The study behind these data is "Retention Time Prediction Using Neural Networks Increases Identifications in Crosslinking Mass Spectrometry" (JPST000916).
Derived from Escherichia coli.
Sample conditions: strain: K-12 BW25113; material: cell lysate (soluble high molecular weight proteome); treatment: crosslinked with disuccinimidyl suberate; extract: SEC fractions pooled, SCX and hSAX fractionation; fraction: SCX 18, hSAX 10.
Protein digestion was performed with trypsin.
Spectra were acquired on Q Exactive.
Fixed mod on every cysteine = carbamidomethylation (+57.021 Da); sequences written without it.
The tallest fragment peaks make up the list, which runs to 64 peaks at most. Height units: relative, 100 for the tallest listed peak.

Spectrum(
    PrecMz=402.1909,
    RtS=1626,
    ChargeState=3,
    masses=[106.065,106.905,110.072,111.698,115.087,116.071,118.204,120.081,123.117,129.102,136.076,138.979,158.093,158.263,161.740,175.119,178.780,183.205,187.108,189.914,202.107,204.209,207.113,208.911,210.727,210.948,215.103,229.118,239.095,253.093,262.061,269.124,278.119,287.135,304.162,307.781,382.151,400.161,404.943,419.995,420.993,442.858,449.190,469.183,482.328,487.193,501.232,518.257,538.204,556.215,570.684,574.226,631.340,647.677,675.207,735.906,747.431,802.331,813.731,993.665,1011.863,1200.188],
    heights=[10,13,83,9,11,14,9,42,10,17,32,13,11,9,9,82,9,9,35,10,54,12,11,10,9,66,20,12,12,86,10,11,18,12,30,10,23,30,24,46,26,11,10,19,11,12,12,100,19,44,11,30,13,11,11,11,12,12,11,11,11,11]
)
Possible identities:
  HDFSSIDVER - secure
Formula: C51H77N15O19; Calculated monoisotopic mass: 1203.5520 Da; Precursor error: -0.9 ppm; Explained intensity: 52%; Bond coverage: 8 of 9; Protein: tRNA sulfurtransferase (thiI, Q8XE74); Residues: 117-126; Precursor neutral mass: 1203.551 Da; Order not shown by the fragments: H1-D2
What each peak is: 110.072 -> imm H | 120.081 -> imm F | 158.093 -> y1-17 | 175.119 -> y1 | 187.108 -> int(DV-28) | 215.103 -> int(DV) | 229.118 -> int(ID) | 253.093 -> b2 | 287.135 -> y2-17 | 304.162 -> y2 | 382.151 -> b3-18 | 400.161 -> b3 | 469.183 -> b4-18 | 487.193 -> b4 | 501.232 -> y4-17 | 518.257 -> y4 | 556.215 -> b5-18 | 574.226 -> b5 | 631.340 -> y5 | 802.331 -> b7